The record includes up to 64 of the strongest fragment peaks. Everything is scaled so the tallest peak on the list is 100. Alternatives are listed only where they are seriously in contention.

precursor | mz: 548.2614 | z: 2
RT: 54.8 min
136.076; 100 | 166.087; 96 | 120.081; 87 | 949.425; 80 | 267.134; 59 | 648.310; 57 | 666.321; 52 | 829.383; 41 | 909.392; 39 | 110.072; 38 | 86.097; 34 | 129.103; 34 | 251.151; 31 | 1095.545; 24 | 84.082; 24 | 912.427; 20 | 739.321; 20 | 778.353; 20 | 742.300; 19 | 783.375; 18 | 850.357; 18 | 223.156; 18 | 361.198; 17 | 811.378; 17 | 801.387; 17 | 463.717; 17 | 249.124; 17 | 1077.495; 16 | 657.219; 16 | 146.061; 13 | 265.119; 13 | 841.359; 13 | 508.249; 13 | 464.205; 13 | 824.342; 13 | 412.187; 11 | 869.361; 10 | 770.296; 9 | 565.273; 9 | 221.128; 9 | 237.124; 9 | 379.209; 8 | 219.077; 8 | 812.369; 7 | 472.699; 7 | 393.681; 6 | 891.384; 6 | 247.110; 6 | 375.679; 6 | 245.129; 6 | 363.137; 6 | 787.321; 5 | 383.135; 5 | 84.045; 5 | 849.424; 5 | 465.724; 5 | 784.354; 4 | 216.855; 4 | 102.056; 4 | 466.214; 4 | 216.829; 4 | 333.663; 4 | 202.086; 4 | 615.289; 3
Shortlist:
1) HLQEGTYTF (0.99)
Protein: Low-density lipoprotein receptor-related protein 11 (LRP11, Q86VZ4)
Residues: 268-276
Measured neutral mass: 1094.508 Da
Order not fixed by the main ion series: H1-L2
Annotation:
136.076  imm(Y)
166.087  y1
120.081  imm(F)
267.134  y2
648.310  b6-H2O
666.321  b6
829.383  b7
110.072  imm(H)
86.097  imm(L/I)
251.151  b2
912.427  b8-H2O
223.156  a2
361.198  b3-H2O
811.378  b7-H2O
801.387  a7
249.124  y2-H2O
265.119  int TY
508.249  b4
412.187  y3-H2O
565.273  b5
237.124  int TY-CO
379.209  b3
247.110  int TY-H2O
84.045  imm(E-H2O)
465.724  b8(2+)
102.056  imm(E)
333.663  b6(2+)

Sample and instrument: Species sampled: Homo sapiens. Sample details: extract: MHC class I immunoprecipitated peptides. Data were acquired on peptides that had not been treated with a protease. Acquired on orbitrap.